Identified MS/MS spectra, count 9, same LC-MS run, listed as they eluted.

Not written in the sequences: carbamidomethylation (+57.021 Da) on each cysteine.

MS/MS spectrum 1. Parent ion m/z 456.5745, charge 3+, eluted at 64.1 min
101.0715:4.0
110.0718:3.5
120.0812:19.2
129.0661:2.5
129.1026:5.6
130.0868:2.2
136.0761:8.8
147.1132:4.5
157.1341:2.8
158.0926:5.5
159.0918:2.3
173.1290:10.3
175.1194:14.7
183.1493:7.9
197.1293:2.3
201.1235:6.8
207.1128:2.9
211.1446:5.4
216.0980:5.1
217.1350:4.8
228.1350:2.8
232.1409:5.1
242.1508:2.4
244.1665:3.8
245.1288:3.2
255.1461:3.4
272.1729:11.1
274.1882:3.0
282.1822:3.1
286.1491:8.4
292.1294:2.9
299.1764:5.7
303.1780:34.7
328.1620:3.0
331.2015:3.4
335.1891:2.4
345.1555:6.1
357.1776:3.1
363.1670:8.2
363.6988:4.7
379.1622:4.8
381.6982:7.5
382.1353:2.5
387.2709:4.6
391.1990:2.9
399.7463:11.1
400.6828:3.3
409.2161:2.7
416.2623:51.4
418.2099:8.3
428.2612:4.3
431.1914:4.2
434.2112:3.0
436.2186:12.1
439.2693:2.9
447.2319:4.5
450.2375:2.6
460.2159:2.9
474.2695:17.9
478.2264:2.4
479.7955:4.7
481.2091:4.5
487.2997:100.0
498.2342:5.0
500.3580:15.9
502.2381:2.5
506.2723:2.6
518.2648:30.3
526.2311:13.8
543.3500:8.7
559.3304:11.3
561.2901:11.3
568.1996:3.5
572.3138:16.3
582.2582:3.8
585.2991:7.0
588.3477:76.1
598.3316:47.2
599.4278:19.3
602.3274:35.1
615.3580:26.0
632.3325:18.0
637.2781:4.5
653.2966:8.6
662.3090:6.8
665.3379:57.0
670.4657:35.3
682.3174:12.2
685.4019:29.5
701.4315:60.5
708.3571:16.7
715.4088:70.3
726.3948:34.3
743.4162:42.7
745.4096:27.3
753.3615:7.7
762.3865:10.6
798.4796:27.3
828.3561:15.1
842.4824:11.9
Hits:
#1 FSQYVGAQAIAGR (99%)
Calculated mass: 1366.6993 Da
Precursor error: +1.7 ppm
Bond coverage: 10 of 12
Stretches of unproven order: F1-Q3
Marked peaks: {"imm. Q": 101.07, "imm. F": 120.08, "imm. Y": 136.08, "y1-NH3": 158.09, "y1": 175.12, "a2": 207.11, "internal VGA": 228.14, "y2": 232.14, "internal IAG": 242.15, "y3-NH3": 286.15, "y3": 303.18, "internal GAQA": 328.16, "y7-NH3²⁺": 335.19, "b3-H2O": 345.16, "b3": 363.17, "y8-NH3²⁺": 363.70, "internal SQY": 379.16, "internal QYV": 391.20, "y4": 416.26, "y5": 487.30, "a4": 498.23, "b4": 526.23, "y6-NH3": 598.33, "y6": 615.36, "b6": 682.32, "y8-NH3": 726.39, "y8": 743.42, "b7": 753.36, "y9": 842.48}

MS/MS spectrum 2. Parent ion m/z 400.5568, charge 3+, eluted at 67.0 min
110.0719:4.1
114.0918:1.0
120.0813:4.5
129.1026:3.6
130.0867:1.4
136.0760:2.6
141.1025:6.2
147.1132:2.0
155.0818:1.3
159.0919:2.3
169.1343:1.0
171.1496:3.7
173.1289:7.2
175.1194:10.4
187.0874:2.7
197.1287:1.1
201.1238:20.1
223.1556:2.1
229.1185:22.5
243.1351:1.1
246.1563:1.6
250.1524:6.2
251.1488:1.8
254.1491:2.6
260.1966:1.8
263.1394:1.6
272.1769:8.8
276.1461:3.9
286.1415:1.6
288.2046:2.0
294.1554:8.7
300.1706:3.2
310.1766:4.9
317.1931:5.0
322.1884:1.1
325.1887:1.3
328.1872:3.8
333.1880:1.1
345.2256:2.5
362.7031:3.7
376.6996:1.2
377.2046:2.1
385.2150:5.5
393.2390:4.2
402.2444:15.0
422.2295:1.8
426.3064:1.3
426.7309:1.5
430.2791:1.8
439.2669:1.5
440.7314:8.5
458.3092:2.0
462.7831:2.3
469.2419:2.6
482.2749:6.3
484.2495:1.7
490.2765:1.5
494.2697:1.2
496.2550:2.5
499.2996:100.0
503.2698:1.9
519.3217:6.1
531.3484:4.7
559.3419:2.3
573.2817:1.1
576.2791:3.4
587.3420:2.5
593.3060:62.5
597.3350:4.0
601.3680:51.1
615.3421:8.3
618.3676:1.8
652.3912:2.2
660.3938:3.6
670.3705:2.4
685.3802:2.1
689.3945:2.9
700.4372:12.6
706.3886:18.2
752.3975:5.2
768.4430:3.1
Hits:
#1 TVGVHLPYTGR (99%)
Calculated mass: 1198.6459 Da
Precursor error: +2.3 ppm
Bond coverage: 7 of 10
Stretches of unproven order: T1-V2, G3-V4, T9-G10
Marked peaks: {"imm. H": 110.07, "imm. Y": 136.08, "a2": 173.13, "y1": 175.12, "b2": 201.12, "internal GVH": 294.16, "y3": 333.19, "y7²⁺": 422.23, "b5": 494.27, "y4": 496.26, "y5-NH3": 576.28, "y5": 593.31, "y6": 706.39}

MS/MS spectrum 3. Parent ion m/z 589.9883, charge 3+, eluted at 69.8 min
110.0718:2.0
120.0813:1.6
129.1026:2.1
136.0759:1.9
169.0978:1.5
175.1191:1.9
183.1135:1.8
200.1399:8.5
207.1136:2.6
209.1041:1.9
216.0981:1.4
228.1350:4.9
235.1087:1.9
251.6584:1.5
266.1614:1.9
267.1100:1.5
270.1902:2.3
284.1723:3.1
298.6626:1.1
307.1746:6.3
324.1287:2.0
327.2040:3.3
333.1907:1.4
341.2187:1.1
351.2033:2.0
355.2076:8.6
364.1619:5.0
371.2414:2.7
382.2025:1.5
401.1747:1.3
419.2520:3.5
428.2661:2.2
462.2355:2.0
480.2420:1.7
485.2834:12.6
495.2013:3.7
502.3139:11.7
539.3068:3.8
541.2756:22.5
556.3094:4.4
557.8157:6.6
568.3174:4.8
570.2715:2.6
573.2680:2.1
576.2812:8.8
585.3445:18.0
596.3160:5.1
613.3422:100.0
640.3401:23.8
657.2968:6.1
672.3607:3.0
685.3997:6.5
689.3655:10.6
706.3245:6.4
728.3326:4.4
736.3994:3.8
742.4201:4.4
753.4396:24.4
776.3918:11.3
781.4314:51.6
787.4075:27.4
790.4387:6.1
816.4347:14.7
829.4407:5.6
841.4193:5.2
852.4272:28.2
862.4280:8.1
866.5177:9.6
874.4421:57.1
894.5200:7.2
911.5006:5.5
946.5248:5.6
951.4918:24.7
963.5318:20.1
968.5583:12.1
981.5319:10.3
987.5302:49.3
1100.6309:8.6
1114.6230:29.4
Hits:
#1 RLTNQPALSFVGEHAK (98%)
Calculated mass: 1766.9428 Da
Precursor error: +0.2 ppm
Bond coverage: 10 of 15
Stretches of unproven order: R1-L2, P6-A7, G12-E13, H14-K16
Marked peaks: {"imm. H": 110.07, "imm. F": 120.08, "y1-H2O": 129.10, "internal PA": 169.10, "y2-H2O": 200.14, "internal SF-CO": 207.11, "internal HA": 209.10, "internal TN": 216.10, "internal SF": 235.11, "internal EH": 267.11, "b2": 270.19, "b5-NH3²⁺": 298.66, "b5²⁺": 307.17, "internal GEH": 324.13, "y3": 355.21, "b3": 371.24, "b4": 485.28, "y5": 541.28, "b10-NH3²⁺": 556.31, "a5": 585.34, "b5-NH3": 596.32, "b5": 613.34, "y6": 640.34, "a7": 753.44, "b7": 781.43, "y7": 787.41, "a8": 866.52, "y8": 874.44, "b8": 894.52, "b9-H2O": 963.53, "b9": 981.53, "y9": 987.53}

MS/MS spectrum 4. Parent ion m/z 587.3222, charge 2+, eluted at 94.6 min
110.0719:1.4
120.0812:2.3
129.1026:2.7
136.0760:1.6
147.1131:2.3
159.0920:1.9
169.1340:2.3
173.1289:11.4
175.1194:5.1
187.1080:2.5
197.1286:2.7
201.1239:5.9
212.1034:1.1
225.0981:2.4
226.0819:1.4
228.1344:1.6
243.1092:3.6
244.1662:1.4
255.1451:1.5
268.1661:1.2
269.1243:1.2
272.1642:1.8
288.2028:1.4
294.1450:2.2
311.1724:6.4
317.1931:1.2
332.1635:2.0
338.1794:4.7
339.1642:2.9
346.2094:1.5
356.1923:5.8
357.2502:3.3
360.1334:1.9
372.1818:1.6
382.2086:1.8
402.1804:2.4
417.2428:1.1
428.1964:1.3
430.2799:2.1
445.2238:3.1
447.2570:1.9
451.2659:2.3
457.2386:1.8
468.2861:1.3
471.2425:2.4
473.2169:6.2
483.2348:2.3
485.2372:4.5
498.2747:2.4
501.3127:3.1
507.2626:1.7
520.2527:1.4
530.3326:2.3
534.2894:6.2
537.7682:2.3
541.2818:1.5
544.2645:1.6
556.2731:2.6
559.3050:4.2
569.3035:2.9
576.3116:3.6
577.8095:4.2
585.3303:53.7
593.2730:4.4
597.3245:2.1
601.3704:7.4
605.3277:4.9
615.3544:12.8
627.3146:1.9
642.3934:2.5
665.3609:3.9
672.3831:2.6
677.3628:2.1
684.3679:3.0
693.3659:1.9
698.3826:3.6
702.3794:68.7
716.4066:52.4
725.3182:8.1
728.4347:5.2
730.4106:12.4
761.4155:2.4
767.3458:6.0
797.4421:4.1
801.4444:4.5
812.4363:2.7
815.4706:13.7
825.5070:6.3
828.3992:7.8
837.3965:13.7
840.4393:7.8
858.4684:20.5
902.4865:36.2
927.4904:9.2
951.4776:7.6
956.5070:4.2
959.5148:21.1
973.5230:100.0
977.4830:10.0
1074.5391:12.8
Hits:
#1 TVAWTNALAAR (99%)
Calculated mass: 1172.6302 Da
Precursor error: -0.3 ppm
Bond coverage: 8 of 10
Stretches of unproven order: T1-V2
Marked peaks: {"imm. W": 159.09, "a2": 173.13, "y1": 175.12, "b2": 201.12, "a3": 244.17, "b3": 272.16, "y3": 317.19, "internal WTN": 402.18, "y4": 430.28, "internal AWTN": 473.22, "y5": 501.31, "b5-H2O": 541.28, "y6": 615.35, "y7": 716.41, "y8": 902.49, "y9-NH3": 956.51, "y9": 973.52}

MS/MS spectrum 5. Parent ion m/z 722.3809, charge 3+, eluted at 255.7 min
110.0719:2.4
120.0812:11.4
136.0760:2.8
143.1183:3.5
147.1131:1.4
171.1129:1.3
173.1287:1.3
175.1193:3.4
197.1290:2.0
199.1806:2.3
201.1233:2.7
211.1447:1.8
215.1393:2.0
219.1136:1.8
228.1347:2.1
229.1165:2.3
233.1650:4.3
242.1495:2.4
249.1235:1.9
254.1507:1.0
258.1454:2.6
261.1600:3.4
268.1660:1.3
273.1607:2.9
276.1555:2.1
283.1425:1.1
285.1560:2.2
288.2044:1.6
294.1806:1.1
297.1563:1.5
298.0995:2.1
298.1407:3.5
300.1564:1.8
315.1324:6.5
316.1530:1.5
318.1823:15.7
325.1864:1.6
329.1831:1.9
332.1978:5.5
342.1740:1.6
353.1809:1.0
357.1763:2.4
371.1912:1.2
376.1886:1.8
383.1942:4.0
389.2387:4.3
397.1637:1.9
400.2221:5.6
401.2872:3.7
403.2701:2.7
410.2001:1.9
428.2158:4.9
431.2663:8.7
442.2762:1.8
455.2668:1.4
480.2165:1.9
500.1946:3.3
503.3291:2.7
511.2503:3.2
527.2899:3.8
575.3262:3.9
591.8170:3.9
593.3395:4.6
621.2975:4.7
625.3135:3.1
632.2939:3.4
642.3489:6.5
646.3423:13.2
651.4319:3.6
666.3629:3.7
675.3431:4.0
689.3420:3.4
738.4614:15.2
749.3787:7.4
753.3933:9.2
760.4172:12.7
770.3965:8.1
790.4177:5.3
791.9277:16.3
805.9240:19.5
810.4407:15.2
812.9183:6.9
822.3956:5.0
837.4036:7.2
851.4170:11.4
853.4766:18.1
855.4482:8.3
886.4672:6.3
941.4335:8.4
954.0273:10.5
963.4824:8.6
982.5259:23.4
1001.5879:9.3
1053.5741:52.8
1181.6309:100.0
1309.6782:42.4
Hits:
#1 AGADLIDSLQGAAEDSHILLR (99%)
Calculated mass: 2164.1124 Da
Precursor error: +3.9 ppm
Bond coverage: 12 of 20
Stretches of unproven order: A1-D4, D7-L9, G11-A12, E14-D15, H17-I18
Marked peaks: {"imm. H": 110.07, "internal SL-CO": 173.13, "y1": 175.12, "internal SL": 201.12, "internal DL": 229.12, "internal LQ": 242.15, "y2": 288.20, "internal IDS-H2O": 298.14, "internal ADL": 300.16, "b4": 315.13, "internal IDS": 316.15, "internal SLQ": 329.18, "internal GADL": 357.18, "a5": 400.22, "y3": 401.29, "b5-H2O": 410.20, "b5": 428.22, "y9²⁺": 527.29, "y12-H2O²⁺": 646.34, "y5": 651.43, "y6": 738.46, "y15²⁺": 812.92, "y8": 982.53, "y9": 1053.57, "y11": 1181.63, "y12": 1309.68}

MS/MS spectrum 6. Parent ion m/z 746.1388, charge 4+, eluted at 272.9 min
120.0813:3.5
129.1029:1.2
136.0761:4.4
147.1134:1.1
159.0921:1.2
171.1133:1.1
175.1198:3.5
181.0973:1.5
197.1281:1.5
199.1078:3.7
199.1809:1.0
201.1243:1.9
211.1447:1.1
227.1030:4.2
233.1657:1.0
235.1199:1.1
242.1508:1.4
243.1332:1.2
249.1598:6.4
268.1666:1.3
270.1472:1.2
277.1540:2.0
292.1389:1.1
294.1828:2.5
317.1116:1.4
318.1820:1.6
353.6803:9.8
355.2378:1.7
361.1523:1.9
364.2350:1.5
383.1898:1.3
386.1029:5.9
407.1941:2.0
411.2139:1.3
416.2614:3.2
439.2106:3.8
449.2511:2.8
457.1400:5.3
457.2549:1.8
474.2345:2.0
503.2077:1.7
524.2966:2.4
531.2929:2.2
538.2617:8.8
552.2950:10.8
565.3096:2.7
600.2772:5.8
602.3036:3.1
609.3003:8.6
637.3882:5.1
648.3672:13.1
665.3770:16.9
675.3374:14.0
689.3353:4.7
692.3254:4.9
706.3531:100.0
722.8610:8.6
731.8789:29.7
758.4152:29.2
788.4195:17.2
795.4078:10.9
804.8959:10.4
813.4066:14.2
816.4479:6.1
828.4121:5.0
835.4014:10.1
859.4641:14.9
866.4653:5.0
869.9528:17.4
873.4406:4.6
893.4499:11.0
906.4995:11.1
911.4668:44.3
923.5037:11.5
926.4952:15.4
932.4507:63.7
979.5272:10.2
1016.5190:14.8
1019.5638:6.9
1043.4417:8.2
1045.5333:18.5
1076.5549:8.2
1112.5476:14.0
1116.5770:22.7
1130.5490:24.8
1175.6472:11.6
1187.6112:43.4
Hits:
#1 LYPTIHTVFDPHGFLIPTPEPATFDR (90%)
Calculated mass: 2980.5123 Da
Precursor error: +4.6 ppm
Bond coverage: 11 of 25
Stretches of unproven order: L1-Y2, P3-D10, P11-F14, P17-T18, T23-D25
Marked peaks: {"imm. F": 120.08, "imm. Y": 136.08, "internal PT-CO": 171.11, "y1": 175.12, "internal PT-H2O": 181.10, "internal PT": 199.11, "internal TV": 201.12, "internal IP": 211.14, "internal PE": 227.10, "internal PH": 235.12, "a2": 249.16, "internal PAT": 270.15, "b2": 277.15, "internal PHG": 292.14, "internal GFL": 318.18, "y6²⁺": 353.68, "internal PHGF": 439.21, "internal PTIH": 449.25, "y4": 538.26, "internal PHGFL": 552.30, "y5": 609.30, "internal PHGFLI": 665.38, "y6": 706.35, "b14²⁺": 813.41, "y7": 835.40, "b15²⁺": 869.95, "b16²⁺": 926.50, "y8": 932.45, "y10-H2O": 1112.55, "y10": 1130.55, "b10": 1187.61}

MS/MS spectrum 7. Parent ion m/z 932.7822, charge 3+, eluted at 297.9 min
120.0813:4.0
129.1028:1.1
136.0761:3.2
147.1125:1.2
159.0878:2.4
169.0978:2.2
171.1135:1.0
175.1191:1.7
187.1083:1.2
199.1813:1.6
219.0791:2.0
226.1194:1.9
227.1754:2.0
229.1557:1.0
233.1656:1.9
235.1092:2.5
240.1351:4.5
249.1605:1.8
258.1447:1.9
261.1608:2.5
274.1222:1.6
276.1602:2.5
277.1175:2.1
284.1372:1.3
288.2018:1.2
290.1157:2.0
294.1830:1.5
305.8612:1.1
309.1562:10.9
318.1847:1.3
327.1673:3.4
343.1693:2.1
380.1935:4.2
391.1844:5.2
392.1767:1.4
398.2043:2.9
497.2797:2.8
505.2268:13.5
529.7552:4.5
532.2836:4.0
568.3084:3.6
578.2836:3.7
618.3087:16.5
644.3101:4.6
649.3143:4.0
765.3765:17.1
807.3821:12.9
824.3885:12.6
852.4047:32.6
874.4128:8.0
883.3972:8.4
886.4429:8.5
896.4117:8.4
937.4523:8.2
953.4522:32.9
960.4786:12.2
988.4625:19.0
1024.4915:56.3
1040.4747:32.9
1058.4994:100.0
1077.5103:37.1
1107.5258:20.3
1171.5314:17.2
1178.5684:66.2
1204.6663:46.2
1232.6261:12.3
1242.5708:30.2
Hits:
#1 FLGQGSAYYAPAASAVAM(+15.99)ATSFLNDEK (99%)
Calculated mass: 2795.3112 Da
Precursor error: +4.8 ppm
Bond coverage: 15 of 26
Stretches of unproven order: F1-L2, Q4-Y8, Y9-A10, P11-V16
Marked peaks: {"imm. F": 120.08, "y1-H2O": 129.10, "imm. Y": 136.08, "y1": 147.11, "internal AP": 169.10, "internal LG": 171.11, "internal AM(+15.99)": 219.08, "a2": 233.17, "internal AY": 235.11, "internal APA": 240.14, "y2-H2O": 258.14, "b2": 261.16, "y2": 276.16, "internal AM(+15.99)A": 290.12, "b3": 318.18, "internal PAAS": 327.17, "y3": 391.18, "internal PAASA": 398.20, "y4": 505.23, "y5": 618.31, "b7-NH3": 644.31, "y6": 765.38, "b8-NH3": 807.38, "b8": 824.39, "y7": 852.40, "y8": 953.45, "y9": 1024.49, "b10-H2O": 1040.47, "b10": 1058.50, "y10-CH4SO": 1107.53, "y10": 1171.53, "y11-CH4SO": 1178.57, "y11": 1242.57}

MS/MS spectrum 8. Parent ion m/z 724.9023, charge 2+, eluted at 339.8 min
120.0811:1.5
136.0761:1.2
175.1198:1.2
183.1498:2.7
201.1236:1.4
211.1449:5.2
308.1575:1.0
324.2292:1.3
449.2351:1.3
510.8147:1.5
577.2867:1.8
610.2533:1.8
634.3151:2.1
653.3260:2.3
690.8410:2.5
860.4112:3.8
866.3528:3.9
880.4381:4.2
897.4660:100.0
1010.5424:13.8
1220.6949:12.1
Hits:
#1 EVPLLPFSFMIR (90%)
Calculated mass: 1447.7897 Da
Precursor error: +0.2 ppm
Bond coverage: 4 of 11
Stretches of unproven order: E1-V2, P3-L4, P6-I11
Marked peaks: {"imm. F": 120.08, "y1": 175.12, "internal PL-CO": 183.15, "a2": 201.12, "internal PL": 211.14, "b3-H2O": 308.16, "internal PLL": 324.23, "y7²⁺": 449.24, "y7-NH3": 880.44, "y7": 897.47, "y8": 1010.54, "y10": 1220.69}

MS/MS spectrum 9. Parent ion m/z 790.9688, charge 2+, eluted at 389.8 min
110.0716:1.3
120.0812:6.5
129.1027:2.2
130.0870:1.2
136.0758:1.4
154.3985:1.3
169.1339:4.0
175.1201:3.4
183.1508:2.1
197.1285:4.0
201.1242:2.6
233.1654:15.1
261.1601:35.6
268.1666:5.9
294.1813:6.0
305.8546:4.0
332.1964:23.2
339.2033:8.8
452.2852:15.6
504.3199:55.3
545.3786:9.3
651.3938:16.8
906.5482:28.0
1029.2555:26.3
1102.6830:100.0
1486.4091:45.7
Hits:
#1 LFAFPVAALFPIFK (99%)
Calculated mass: 1579.9167 Da
Precursor error: +4.0 ppm
Bond coverage: 7 of 13
Stretches of unproven order: L1-F2, P5-V6, A7-L9, P11-I12, F13-K14
Marked peaks: {"imm. F": 120.08, "y1-H2O": 129.10, "y1-NH3": 130.09, "internal PV-CO": 169.13, "internal PV": 197.13, "a2": 233.17, "b2": 261.16, "internal PVA": 268.17, "y2": 294.18, "b3": 332.20, "internal PVAA": 339.20, "internal PVAAL": 452.29, "y4": 504.32, "y5": 651.39, "y8": 906.55, "y10": 1102.68}

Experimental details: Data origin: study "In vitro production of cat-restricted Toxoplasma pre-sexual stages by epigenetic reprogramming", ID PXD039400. Organisms in this study: Homo sapiens and Toxoplasma gondii RH. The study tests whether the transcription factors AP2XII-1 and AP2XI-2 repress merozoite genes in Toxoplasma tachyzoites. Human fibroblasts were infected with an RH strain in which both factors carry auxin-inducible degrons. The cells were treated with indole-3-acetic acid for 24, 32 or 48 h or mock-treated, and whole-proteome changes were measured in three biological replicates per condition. The sample: strain: RH AP2XII-1 mAID / AP2XI-2 mAID; material: infected human foreskin fibroblast cells; genotype: AP2XII-1 and AP2XI-2 conditional double knockdown (auxin-inducible degron); treatment: indole-3-acetic acid (AP2 depletion); time: 48 h; medium: DMEM with 10% fetal bovine serum. Peptides were produced with trypsin as the protease. The instrument in this experiment was Q Exactive HF.